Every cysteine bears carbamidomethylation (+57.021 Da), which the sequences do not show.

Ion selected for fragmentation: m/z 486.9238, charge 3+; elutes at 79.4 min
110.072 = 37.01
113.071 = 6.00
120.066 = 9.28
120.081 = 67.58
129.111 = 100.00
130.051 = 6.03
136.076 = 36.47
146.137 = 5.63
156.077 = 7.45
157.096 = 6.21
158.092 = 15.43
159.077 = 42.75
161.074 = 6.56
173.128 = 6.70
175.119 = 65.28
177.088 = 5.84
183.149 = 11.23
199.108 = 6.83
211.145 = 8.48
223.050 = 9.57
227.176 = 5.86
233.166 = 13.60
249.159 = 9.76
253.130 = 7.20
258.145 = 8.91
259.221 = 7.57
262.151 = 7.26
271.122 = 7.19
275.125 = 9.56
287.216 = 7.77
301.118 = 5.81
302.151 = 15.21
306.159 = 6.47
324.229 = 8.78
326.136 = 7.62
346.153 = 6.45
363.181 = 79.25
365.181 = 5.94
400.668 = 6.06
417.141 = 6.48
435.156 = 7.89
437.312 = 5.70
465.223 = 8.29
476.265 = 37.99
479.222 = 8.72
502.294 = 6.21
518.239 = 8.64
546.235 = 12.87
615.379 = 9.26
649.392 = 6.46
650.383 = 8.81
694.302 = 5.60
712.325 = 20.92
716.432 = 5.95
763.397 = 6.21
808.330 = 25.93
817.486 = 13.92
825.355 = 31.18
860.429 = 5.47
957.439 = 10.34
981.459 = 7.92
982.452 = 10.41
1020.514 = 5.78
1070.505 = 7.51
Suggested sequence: HHCPNTPIILVGT, moderate
What each peak is:
* 110.072 = imm(H)
* 120.066 = y1
* 159.077 = y2-H2O
* 177.088 = y2
* 258.145 = y3-H2O
* 275.125 = b2
* 417.141 = b3-H2O
* 435.156 = b3
* 479.222 = b8++
* 957.439 = b8

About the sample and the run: Source species: Homo sapiens. Sample details: material: brain tissue, entorhinal cortex; clinical group: Alzheimer's disease (Braak stage III-IV); extract: NAS-d3 chemical acetylation, unenriched peptides (global proteome and acetylome). Proteins were proteolysed with trypsin. Tandem mass spectra were obtained on Q Exactive HF by means of HCD fragmentation.